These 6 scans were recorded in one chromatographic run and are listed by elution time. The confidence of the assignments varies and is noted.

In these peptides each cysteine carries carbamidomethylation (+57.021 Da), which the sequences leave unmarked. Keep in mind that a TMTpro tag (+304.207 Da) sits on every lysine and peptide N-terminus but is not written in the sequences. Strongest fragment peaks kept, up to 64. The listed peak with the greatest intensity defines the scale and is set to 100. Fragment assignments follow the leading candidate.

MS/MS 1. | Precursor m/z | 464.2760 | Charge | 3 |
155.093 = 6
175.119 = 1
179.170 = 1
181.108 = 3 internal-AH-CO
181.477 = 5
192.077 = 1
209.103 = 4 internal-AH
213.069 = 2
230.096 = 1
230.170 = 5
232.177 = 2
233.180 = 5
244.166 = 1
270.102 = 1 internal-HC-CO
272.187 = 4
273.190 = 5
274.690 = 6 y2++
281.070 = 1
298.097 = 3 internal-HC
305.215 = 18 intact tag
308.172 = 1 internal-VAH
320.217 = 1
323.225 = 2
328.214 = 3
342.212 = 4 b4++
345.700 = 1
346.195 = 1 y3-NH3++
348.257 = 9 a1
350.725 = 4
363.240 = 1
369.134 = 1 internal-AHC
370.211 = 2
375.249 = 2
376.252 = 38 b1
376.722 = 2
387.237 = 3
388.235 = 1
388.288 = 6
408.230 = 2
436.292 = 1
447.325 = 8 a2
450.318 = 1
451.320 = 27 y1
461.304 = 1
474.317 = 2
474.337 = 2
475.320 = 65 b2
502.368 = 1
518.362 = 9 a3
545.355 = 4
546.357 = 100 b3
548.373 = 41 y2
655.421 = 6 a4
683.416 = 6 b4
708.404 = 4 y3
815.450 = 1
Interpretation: AVAHCPK
ID confidence: 0.99

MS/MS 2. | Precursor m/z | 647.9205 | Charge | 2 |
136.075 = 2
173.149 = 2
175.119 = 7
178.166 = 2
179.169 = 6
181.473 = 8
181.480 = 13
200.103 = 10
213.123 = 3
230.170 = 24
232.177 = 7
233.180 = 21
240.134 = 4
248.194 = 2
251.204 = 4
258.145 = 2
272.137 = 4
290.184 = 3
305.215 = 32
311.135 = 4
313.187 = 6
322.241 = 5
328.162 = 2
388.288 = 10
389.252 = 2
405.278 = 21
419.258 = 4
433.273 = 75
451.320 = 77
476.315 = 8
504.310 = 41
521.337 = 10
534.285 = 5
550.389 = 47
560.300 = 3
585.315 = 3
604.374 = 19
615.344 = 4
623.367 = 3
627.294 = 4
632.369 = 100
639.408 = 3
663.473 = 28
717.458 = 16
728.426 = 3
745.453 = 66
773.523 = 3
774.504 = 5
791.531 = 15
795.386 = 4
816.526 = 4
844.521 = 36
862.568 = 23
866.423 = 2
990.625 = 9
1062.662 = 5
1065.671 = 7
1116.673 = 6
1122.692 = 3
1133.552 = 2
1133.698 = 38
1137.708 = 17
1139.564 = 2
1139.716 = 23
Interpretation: no peptide assigned

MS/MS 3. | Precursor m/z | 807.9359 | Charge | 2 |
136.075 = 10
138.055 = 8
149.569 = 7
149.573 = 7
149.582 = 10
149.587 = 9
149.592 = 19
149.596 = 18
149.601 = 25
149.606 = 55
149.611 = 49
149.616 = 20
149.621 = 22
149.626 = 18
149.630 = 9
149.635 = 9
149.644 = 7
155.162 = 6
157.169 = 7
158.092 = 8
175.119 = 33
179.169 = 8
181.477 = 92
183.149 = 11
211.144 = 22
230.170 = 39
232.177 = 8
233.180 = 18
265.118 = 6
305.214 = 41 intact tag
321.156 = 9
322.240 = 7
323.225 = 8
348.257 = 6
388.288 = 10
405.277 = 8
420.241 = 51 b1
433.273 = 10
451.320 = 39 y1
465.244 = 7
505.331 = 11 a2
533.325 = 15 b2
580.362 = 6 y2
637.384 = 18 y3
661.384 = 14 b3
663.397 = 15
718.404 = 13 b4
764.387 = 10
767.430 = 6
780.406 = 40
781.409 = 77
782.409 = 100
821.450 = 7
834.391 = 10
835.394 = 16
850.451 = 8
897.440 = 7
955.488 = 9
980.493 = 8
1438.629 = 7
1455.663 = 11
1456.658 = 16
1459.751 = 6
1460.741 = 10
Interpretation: DLQGMEGEK
ID confidence: 0.90

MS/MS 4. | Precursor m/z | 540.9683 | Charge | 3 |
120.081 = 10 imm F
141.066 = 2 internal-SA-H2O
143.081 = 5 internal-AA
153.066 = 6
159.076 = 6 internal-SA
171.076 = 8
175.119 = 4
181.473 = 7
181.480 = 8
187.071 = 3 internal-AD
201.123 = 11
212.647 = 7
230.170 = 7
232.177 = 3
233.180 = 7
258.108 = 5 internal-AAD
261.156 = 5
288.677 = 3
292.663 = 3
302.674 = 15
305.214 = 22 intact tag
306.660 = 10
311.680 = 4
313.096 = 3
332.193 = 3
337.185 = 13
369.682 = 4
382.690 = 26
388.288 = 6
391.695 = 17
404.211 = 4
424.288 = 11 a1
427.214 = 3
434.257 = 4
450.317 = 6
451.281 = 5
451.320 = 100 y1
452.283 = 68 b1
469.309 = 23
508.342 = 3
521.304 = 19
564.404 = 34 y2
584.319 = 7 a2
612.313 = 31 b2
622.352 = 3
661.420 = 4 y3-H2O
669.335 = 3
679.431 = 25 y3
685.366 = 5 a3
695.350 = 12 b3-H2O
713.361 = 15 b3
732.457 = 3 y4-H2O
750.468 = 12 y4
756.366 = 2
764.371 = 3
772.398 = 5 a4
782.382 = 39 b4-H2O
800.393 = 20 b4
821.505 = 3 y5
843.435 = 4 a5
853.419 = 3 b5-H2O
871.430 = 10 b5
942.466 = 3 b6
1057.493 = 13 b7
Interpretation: FCTSAADLK
ID confidence: 0.99

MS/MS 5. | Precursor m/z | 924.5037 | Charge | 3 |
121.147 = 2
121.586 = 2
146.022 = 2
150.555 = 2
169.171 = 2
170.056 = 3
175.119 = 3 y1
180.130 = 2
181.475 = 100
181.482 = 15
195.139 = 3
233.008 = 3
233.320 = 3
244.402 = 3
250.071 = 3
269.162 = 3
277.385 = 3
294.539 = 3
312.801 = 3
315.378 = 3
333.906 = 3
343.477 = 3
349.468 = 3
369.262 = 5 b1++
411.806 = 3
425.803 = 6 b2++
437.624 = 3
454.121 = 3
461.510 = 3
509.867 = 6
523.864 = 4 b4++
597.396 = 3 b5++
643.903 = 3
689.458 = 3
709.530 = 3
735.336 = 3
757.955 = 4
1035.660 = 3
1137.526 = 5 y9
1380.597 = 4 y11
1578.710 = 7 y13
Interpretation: KLPVFPTQDEEVMMLTER
ID confidence: 0.90

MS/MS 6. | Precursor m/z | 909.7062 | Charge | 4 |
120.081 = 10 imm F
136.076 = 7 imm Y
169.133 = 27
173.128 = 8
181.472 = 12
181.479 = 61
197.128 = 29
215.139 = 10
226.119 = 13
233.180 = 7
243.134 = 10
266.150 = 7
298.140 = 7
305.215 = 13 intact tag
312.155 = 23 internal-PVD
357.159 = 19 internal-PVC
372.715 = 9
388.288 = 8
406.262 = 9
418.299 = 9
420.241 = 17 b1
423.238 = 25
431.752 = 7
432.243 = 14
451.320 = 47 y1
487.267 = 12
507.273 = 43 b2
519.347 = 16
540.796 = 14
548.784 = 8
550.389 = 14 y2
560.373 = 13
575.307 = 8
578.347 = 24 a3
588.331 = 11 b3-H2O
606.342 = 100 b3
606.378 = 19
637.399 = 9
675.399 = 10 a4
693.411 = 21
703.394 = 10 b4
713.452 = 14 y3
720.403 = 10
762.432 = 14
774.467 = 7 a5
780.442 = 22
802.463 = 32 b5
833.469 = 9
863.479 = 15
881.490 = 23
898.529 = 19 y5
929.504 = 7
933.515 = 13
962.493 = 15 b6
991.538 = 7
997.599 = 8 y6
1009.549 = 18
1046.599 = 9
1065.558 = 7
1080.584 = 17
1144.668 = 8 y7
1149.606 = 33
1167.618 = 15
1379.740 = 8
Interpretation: DSVPVCPVDASGCFTEEVTHFVGQYVK
ID confidence: 0.90

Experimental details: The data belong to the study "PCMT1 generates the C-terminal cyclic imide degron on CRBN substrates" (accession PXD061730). The study's record names Homo sapiens and Mus musculus. Experimental condition: run type: fraction series; material: hippocampus; tmt channels: wild type and Crbn knockout mice (4 each); fraction: 14. The protease used was trypsin. Setup: Orbitrap Eclipse, HCD.